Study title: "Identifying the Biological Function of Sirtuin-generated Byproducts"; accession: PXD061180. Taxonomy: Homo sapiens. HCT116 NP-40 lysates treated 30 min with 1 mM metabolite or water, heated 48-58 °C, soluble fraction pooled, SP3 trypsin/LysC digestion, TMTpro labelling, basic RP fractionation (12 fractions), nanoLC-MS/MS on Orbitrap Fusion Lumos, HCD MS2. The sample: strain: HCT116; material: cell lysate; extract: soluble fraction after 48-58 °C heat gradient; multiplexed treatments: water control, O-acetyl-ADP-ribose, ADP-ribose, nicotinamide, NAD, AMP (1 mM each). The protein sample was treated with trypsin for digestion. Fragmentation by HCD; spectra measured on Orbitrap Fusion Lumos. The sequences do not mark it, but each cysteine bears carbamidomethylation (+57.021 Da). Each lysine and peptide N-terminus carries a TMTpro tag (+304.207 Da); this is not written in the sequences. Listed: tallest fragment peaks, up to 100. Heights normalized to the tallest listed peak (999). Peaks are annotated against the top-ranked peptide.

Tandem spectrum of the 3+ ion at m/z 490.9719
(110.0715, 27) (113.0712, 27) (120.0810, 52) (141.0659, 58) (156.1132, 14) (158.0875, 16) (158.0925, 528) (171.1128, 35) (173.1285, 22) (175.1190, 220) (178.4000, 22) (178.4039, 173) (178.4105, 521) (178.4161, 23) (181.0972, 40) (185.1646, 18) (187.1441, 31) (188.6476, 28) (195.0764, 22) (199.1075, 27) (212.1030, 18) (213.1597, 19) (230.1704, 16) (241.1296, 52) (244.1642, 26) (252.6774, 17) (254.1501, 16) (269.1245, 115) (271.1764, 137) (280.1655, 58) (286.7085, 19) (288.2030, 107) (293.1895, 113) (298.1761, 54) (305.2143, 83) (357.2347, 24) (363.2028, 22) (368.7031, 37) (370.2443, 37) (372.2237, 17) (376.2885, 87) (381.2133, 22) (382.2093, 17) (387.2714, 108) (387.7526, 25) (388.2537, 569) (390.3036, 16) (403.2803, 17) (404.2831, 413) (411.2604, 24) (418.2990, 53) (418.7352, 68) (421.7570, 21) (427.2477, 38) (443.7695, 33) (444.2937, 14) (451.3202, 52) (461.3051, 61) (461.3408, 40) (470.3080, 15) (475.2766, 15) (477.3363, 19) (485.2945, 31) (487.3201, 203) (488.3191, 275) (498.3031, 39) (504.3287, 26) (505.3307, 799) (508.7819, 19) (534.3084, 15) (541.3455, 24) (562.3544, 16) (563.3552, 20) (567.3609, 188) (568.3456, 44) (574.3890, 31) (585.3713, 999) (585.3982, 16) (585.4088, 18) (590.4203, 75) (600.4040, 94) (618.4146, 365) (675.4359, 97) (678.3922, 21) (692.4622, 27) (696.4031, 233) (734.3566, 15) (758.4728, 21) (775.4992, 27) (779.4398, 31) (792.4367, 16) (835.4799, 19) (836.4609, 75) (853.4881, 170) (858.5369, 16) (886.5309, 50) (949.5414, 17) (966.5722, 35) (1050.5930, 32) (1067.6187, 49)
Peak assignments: {"y1+ +R": 175.1190, "y2+ +L": 288.2030, "y3+ +V": 387.2714, "y4+ +T": 488.3191, "y5+ +P": 585.3713, "y5++": 293.1895, "y8+ +GT[-18.0106]Q": 853.4881, "y8++": 427.2477, "y9+ +L": 966.5722, "y10+ +T": 1067.6187, "y10++": 534.3084, "b1+ +V": 404.2831, "b2+ +T": 505.3307, "b3+ +L": 618.4146, "b4+ +G": 675.4359, "b5+ +T[-18.0106]": 758.4728, "b6+ +Q": 886.5309, "y1-NH3+": 158.0925, "y2-NH3+": 271.1764, "y3-NH3+": 370.2443, "y4-H2O+": 470.3080, "y5-H2O+": 567.3609, "y5-NH3+": 568.3456, "y6-NH3+": 696.4031, "y7-NH3+": 779.4398, "y8-H2O+": 835.4799, "y8-NH3+": 836.4609, "y8-NH3++": 418.7352, "y9-NH3+": 949.5414, "y9-NH3++": 475.2766, "y10-NH3+": 1050.5930, "b2-H2O+": 487.3201, "b3-H2O+": 600.4040, "a1+": 376.2885, "a2+": 477.3363, "a3+": 590.4203, "a6+": 858.5369, "prec-NH3+++": 485.2945, "int. GT[-18.0106]-CO": 113.0712, "int. GT[-18.0106]": 141.0659, "int. LG": 171.1128, "int. PT-H2O": 181.0972, "int. VL-CO": 185.1646, "int. PT": 199.1075, "int. T[-18.0106]Q": 212.1030, "int. VL": 213.1597, "int. LGT[-18.0106]": 254.1501, "int. GT[-18.0106]Q": 269.1245, "int. PTV-H2O": 280.1655, "int. PTV": 298.1761, "int. LGT[-18.0106]Q": 382.2093, "int. PTVL": 411.2604, "intact tag": 305.2143}
Rank 1: VTLGT[-18.0106]QPTVLR, probable, 90%
Mods: dehydration on T5
Formula: C60[13C]7H116N16[15N]2O18
Theoretical neutral mass: 1469.8891 Da
Precursor mass error: +3.3 ppm
Matched intensity: 73%
Cleavages seen: 10 of 10
Taxon: Homo sapiens
Precursor neutral mass: 1469.894 Da